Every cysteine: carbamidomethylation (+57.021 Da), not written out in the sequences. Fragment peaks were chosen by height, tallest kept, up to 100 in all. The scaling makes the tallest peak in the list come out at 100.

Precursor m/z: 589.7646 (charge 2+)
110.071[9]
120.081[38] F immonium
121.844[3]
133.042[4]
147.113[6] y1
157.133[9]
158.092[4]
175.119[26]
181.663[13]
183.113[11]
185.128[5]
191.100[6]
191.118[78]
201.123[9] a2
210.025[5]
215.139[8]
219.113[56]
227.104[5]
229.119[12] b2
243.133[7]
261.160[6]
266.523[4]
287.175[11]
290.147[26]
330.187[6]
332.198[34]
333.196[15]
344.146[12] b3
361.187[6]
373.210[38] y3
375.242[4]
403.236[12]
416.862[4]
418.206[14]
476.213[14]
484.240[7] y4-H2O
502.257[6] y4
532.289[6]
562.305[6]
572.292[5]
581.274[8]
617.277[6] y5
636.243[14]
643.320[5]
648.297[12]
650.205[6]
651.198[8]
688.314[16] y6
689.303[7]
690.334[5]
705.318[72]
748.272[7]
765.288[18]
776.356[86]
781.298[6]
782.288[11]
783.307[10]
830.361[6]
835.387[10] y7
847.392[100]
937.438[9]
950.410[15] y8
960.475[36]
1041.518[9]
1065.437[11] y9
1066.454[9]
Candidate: LDDFADEPEK, probability 99%
Modifications: none; Elemental formula: C51H75N11O21; Calculated mass: 1177.5139 Da; Mass error: +0.6 ppm; Matched intensity: 18%; Precursor neutral mass: 1177.515 Da; Order not shown by the fragments: P8-E9
Probably mixed in: AFLAAGTEQRD (2+, m/z 589.79): b2 219.113, y2 290.147, b3 332.198, b4 403.236, y3 418.206, y5 648.297, y6 705.318, y7 776.356, y8 847.392, y9 960.475

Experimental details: Material from Mycobacterium tuberculosis H37Rv was analysed. The study uses induction of the ribosome-stalling toxin VapC4 in Mycobacterium tuberculosis to find newly synthesized proteins and help annotate open reading frames. A vapC4 expression plasmid was induced (or not) with anhydrotetracycline in a parental strain and a vapBC4 deletion strain, and nascent proteins were labelled and enriched. Cultures induced with anhydrotetracycline 36 h, labelled with azidohomoalanine 12 h; newly synthesized proteins captured on alkyne click-chemistry resin, on-column trypsin digestion; label-free LC-MS/MS on Orbitrap Eclipse. Cleavage enzyme: trypsin. The peptides were measured on Orbitrap Eclipse.